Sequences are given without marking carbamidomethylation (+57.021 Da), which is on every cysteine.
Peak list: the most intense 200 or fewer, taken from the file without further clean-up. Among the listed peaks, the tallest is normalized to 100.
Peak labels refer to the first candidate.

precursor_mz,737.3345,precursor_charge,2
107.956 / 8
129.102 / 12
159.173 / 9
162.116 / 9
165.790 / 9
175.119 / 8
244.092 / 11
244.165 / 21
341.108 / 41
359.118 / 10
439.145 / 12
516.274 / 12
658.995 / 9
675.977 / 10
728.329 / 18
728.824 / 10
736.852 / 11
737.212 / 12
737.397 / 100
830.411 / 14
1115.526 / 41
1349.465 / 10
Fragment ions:
y1-H2O: 129.102
b2: 244.092
y2: 244.165
b3-H2O: 341.108
b3: 359.118
b4-NH3: 439.145
y5: 516.274
prec-H2O++: 728.329
y7: 830.411
Likeliest peptide: QDDPSTWQGTNPK (0.90)
Calculated monoisotopic mass: 1472.6532 Da; Precursor error: +0.9 ppm; Cleavages seen: 5 of 12; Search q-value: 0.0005; From protein: Rab GDP dissociation inhibitor (TRIADDRAFT_35792, B3RUT3); Observed mass: 1472.654 Da; Order not fixed by the main ion series: Q1-D2, P4-T6, W7-Q8, G9-N11, P12-K13

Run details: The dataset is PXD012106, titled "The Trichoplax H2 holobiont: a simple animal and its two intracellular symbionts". The sample derives from Trichoplax sp. H2. The digest was prepared with trypsin. The spectra come from Q Exactive, and fragmentation was by HCD.